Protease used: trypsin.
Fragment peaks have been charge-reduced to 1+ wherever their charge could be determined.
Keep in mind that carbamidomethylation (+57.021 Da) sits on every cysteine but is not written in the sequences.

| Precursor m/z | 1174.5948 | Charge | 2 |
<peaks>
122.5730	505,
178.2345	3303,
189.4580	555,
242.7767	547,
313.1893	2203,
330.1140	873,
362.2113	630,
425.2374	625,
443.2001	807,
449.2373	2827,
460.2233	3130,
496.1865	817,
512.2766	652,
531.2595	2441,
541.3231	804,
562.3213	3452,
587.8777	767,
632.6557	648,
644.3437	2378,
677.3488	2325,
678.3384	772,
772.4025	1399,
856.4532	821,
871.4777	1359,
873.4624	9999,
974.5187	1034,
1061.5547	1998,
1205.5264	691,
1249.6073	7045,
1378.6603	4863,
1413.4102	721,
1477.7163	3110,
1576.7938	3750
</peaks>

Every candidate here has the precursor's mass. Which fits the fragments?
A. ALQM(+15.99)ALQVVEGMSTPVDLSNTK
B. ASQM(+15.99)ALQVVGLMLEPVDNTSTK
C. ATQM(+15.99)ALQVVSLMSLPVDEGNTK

Select A (ALQM(+15.99)ALQVVEGMSTPVDLSNTK). How many b and y ions does each candidate match? 16 for A, 0 for B and 0 for C.

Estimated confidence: 99%
Fragment annotation: 873.4624 [y8+] | 1249.6073 [y12+] | 1378.6603 [y13+] | 1576.7938 [y15+] | 562.3213 [y5+] | 460.2233 [b4+] | 1477.7163 [y14+] | 449.2373 [y4+] | 531.2595 [b5+] | 644.3437 [b6+] | 677.3488 [y6+] | 313.1893 [b3+] | 1061.5547 [y10+] | 772.4025 [b7+] | 871.4777 [b8+] | 974.5187 [y9+] | 856.4532 [y8-NH3+] | 443.2001 [b4-NH3+] | 512.2766 [int(PVDLS)] | 425.2374 [int(PVDL)]